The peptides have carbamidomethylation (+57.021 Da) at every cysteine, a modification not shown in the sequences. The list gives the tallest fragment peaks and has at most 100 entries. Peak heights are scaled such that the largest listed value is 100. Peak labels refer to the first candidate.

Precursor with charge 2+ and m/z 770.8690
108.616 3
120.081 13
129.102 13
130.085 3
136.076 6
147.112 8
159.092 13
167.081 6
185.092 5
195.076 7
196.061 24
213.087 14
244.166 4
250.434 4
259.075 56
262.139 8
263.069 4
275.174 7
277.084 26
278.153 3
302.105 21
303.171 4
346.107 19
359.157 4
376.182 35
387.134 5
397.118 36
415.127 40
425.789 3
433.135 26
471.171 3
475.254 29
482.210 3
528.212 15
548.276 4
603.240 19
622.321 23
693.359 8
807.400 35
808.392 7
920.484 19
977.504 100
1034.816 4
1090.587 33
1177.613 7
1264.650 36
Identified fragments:
147.11: y1
262.14: y2
376.18: y3
475.25: y4
622.32: y5
693.36: y6
807.40: y7
920.48: y8
977.50: y9
1090.59: y10
1177.61: y11
1264.65: y12
277.08: b2
129.10: y1-H2O
130.09: y1-NH3
359.16: y3-NH3
213.09: b2-CH4SO
259.08: b2-H2O
346.11: b3-H2O
433.14: b4-H2O
603.24: b6-H2O
120.08: F immonium
Peptide call: EM[Oxidation]SSLGLNAFVNDK [99%]
Mods: oxidation on M2; Chemical formula: C65H105N17O24S; Error: -0.3 ppm; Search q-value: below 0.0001; From protein: Succinate-semialdehyde dehydrogenase (BSQ49_00475, A0A3S6QRG7); Observed mass: 1539.723 Da; Order not shown by the fragments: E1-M2

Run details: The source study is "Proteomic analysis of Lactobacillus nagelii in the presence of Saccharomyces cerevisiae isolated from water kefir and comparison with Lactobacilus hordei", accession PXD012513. Recorded for this sample: organism: Liquorilactobacillus hordei; strain: TMW 1.1822; material: whole culture cells; treatment: none (single culture); time: 10 hour; medium: water kefir medium. Digest: trypsin. Instrument = Q Exactive HF; fragmentation = HCD.